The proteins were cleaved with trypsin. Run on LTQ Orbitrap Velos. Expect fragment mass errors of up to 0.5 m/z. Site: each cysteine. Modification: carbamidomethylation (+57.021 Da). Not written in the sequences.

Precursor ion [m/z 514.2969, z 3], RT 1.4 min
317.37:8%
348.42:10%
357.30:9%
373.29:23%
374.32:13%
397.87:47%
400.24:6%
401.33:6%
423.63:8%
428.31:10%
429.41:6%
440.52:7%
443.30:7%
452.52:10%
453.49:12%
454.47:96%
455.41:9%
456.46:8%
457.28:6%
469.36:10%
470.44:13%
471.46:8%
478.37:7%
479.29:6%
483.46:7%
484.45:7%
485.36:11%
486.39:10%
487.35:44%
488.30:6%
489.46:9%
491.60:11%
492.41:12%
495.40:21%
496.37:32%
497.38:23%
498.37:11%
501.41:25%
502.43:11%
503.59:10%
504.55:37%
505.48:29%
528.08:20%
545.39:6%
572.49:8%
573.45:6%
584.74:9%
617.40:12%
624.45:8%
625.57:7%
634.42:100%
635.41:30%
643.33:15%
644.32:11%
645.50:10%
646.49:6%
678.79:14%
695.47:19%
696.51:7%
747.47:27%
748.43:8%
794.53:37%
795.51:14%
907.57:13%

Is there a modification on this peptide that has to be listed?
The answer is no.

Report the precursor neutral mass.
The expression (m/z − 1.00728) × 3 evaluates to 1539.869 Da.

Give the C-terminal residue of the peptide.
R (arginine).

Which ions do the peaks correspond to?
373.29: y3, 487.35: y4, 634.42: y5, 747.47: y6, 643.33: y12 2+, 624.45: b7, 695.47: b8, 348.42: b8 2+, 794.53: b9, 397.87: b9 2+, 907.57: b10, 454.47: b10 2+, 528.08: b11 2+, 617.40: y5-NH3, 488.30: y4 isotope, 635.41: y5 isotope, 696.51: b8 isotope, 748.43: y6 isotope, 795.51: b9 isotope

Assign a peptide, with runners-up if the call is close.
IAAPASLAVLFNPTR [high]